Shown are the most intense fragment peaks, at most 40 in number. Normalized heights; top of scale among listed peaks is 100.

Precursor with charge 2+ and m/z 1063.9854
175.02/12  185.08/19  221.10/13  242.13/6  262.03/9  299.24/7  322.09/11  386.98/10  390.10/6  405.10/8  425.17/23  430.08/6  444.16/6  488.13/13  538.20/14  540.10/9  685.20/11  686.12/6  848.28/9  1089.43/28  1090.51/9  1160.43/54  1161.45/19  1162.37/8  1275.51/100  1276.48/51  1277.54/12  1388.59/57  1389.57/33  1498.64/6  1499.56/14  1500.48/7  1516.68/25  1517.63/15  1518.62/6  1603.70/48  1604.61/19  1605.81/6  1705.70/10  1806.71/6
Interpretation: YGTTTSQLDAD[Dehydrated]GSYFLYSR (medium); alternatively YGTTTSQLDADGS[Dehydrated]YFLYSR (very low)
Observed mass: 2125.956 Da
Labelled peaks (top candidate):
175.02 → y1
221.10 → b2
262.03 → y2
322.09 → b3
405.10 → b4-H2O
425.17 → y3
538.20 → y4
685.20 → y5
686.12 → y5+i
848.28 → y6
1089.43 → y9
1090.51 → y9+i
1160.43 → y10
1161.45 → y10+i
1275.51 → y11
1276.48 → y11+i
1388.59 → y12
1389.57 → y12+i
1498.64 → y13-H2O
1499.56 → y13-NH3
1500.48 → y13-NH3+i
1516.68 → y13
1517.63 → y13+i
1603.70 → y14
1604.61 → y14+i

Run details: The peptides result from digestion with trypsin. The data were collected using HCD fragmentation. MS2 resolution: low (0.5 m/z tolerance).